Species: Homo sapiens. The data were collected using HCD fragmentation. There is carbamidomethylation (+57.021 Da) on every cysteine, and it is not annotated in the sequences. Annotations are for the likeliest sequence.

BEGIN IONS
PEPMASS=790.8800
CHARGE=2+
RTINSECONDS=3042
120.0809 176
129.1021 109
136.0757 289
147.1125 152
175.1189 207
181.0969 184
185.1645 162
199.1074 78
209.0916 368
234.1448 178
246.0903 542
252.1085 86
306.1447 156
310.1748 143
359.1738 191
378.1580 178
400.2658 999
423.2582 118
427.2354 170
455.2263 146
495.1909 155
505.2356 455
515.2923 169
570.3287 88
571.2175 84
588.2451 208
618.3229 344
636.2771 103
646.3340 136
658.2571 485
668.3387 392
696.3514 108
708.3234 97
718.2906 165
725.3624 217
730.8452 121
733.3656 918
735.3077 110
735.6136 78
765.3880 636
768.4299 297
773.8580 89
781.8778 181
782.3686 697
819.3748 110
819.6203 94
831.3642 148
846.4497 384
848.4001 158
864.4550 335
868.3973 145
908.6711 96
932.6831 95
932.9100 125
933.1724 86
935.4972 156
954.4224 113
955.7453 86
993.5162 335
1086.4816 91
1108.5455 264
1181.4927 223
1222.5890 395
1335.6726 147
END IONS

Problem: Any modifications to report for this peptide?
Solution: The answer is no.

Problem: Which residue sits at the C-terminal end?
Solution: Glycine, G.

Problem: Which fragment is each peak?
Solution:
  400.2658 y_4
  515.2923 y_5 +D
  646.3340 y_6 +M
  733.3656 y_7 +S
  846.4497 y_8 +I
  993.5162 y_9 +F
  1108.5455 y_10 +D
  1222.5890 y_11 +N
  1335.6726 y_12 +L
  668.3387 y_12(2+)
  725.3624 y_13(2+) +N
  246.0903 b_2 +MN
  359.1738 b_3 +L
  588.2451 b_5 +ND
  735.3077 b_6 +F
  848.4001 b_7 +I
  1181.4927 b_10 +SMD
  571.2175 b_5-17
  718.2906 b_6-17
  831.3642 b_7-17
  781.8778 p-18(2+)
  782.3686 p-17(2+)
  120.0809 F immonium

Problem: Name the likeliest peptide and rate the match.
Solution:
#1 MNLNDFISMDPKVG 90%

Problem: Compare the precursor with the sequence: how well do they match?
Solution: m/z calculated: 790.8760. Resulting error: +5.1 ppm.

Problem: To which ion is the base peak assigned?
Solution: At m/z 400.2658: y_4, corresponding to the last 4 residues (PKVG), charge 1+.

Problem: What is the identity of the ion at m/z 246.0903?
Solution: The peak at m/z 246.0903 comes from b_2, that is, the first 2 residues (MN), charge 1+.

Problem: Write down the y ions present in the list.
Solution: y4, y5, y6, y7, y8, y9, y10, y11, y12 and y13.